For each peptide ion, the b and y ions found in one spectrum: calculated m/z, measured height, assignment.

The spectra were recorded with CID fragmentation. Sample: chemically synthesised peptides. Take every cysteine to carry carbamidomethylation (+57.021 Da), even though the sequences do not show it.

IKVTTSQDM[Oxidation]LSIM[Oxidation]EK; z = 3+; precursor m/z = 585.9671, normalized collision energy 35
171.131[1] [b3++]
212.099[1] [y3++]
242.186[13] [b2]
272.179[2] [b5++]
276.155[6] [y2]
312.157[3] [y5++]
341.255[12] [b3]
368.699[7] [y6++]
379.724[3] [b7++]
423.191[23] [y3]
437.237[11] [b8++]
442.217[31] [y7++]
442.302[31] [b4]
499.730[19] [y8++]
510.755[17] [b9++]
536.275[37] [y4]
543.350[31] [b5]
563.760[19] [y9++]
567.297[15] [b10++]
607.276[30] [y10++]
610.813[8] [b11++]
623.307[100] [y5]
630.382[9] [b6]
657.799[48] [y11++]
667.355[2] [b12++]
708.323[17] [y12++]
736.391[39] [y6]
740.873[7] [b13++]
757.857[68] [y13++]
805.394[7] [b14++]
821.905[6] [y14++]
873.468[11] [b8]
883.426[14] [y7]
998.453[12] [y8]
1020.503[7] [b9]
1126.512[1] [y9]
1133.587[1] [b10]
1213.544[1] [y10]
1314.592[1] [y11]
1333.703[1] [b12]

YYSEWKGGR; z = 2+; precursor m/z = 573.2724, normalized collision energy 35
175.119[3] [y1]
209.132[1] [y4++]
232.140[1] [y2]
289.162[25] [y3]
302.172[7] [y5++]
327.134[16] [b2]
366.693[2] [y6++]
410.209[63] [y7++]
414.166[6] [b3]
417.257[21] [y4]
429.195[1] [b6++]
486.217[1] [b8++]
491.741[27] [y8++]
543.209[6] [b4]
603.336[39] [y5]
729.288[7] [b5]
732.379[17] [y6]
819.411[100] [y7]
857.383[3] [b6]
914.404[2] [b7]
971.426[2] [b8]
982.474[5] [y8]

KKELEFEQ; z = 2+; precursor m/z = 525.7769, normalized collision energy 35
147.076[1] [y1]
250.166[1] [b4++]
257.197[3] [b2]
276.119[6] [y2]
386.240[7] [b3]
388.221[3] [b6++]
423.187[16] [y3]
452.742[18] [b7++]
499.324[23] [b4]
552.230[4] [y4]
628.366[34] [b5]
665.314[7] [y5]
775.435[27] [b6]
794.357[5] [y6]
904.477[100] [b7]
922.452[16] [y7]

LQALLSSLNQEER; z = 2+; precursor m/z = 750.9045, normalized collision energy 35
242.150[6] [b2]
304.162[4] [y2]
313.187[16] [b3]
394.698[1] [y6++]
426.271[17] [b4]
433.204[10] [y3]
438.215[1] [y7++]
538.273[3] [y9++]
539.355[21] [b5]
561.263[13] [y4]
594.815[1] [y10++]
626.387[13] [b6]
630.333[6] [y11++]
675.306[43] [y5]
694.362[4] [y12++]
713.419[8] [b7]
788.390[19] [y6]
826.503[16] [b8]
875.422[42] [y7]
940.546[16] [b9]
962.454[100] [y8]
1068.605[7] [b10]
1075.538[45] [y9]
1188.622[15] [y10]
1197.647[5] [b11]
1259.659[26] [y11]
1326.690[7] [b12]
1387.718[1] [y12]

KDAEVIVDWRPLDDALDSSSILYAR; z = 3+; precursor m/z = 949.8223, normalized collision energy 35
272.142[1] [b5++]
315.166[1] [b3]
318.197[1] [y5++]
378.219[1] [b7++]
409.219[1] [y3]
444.209[1] [b4]
506.259[1] [y9++]
522.303[1] [y4]
543.277[3] [b5]
598.320[1] [y11++]
606.822[2] [b10++]
635.388[1] [y5]
655.349[1] [b11++]
655.833[1] [y12++]
656.361[4] [b6]
711.891[1] [b12++]
713.346[1] [y13++]
722.420[1] [y6]
755.430[4] [b7]
769.404[8] [b13++]
769.888[8] [y14++]
809.452[2] [y7]
818.415[2] [y15++]
826.918[4] [b14++]
862.436[1] [b15++]
870.457[28] [b8]
896.465[17] [y16++]
896.484[17] [y8]
918.978[3] [b16++]
976.492[6] [b17++]
989.505[100] [y17++]
1011.511[4] [y9]
1047.019[11] [y18++]
1056.536[1] [b9]
1063.524[1] [b19++]
1096.553[16] [y19++]
1107.040[1] [b20++]
1124.595[2] [y10]
1153.095[22] [y20++]
1163.582[1] [b21++]
1195.632[8] [y11]
1202.629[11] [y21++]
1212.637[2] [b10]
1267.150[4] [y22++]
1301.655[1] [b23++]
1302.669[9] [y23++]
1309.690[1] [b11]
1310.659[8] [y12]
1337.174[1] [b24++]
1360.182[17] [y24++]
1422.774[1] [b12]
1425.686[1] [y13]
1537.801[1] [b13]
1538.770[1] [y14]
1635.822[2] [y15]
1652.828[1] [b14]
1723.865[1] [b15]

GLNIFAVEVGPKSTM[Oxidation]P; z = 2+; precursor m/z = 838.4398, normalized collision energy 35
263.106[3] [y2]
285.156[1] [b3]
364.154[1] [y3]
398.240[3] [b4]
451.186[2] [y4]
481.237[1] [y9++]
545.308[5] [b5]
566.289[1] [y11++]
579.281[1] [y5]
613.351[2] [b12++]
616.345[6] [b6]
656.867[2] [b13++]
676.333[54] [y6]
696.366[2] [y13++]
707.390[10] [b14++]
715.414[18] [b7]
733.355[61] [y7]
753.387[2] [y14++]
780.908[100] [b15++]
809.929[7] [y15++]
832.423[3] [y8]
844.456[3] [b8]
943.525[42] [b9]
961.466[23] [y9]
1000.546[37] [b10]
1060.534[11] [y10]
1097.599[1] [b11]
1131.571[7] [y11]
1225.694[6] [b12]
1278.640[7] [y12]
1312.726[4] [b13]
1391.724[1] [y13]
1413.774[13] [b14]
1505.767[1] [y14]
1560.809[4] [b15]

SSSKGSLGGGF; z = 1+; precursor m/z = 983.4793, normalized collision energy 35
280.129[1] [y3]
337.151[10] [y4]
390.198[5] [b4]
447.220[22] [b5]
450.235[11] [y5]
534.252[33] [b6]
537.267[5] [y6]
594.288[45] [y7]
647.336[100] [b7]
704.357[52] [b8]
722.383[89] [y8]
761.379[42] [b9]
809.415[91] [y9]
818.400[77] [b10]
896.447[11] [y10]

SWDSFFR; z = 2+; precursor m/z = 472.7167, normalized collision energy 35
175.119[2] [y1]
274.119[46] [b2]
322.187[4] [y2]
336.161[1] [y5++]
389.146[11] [b3]
429.201[3] [y6++]
469.256[1] [y3]
476.178[1] [b4]
556.288[18] [y4]
623.246[1] [b5]
671.315[100] [y5]
770.314[1] [b6]
857.394[1] [y6]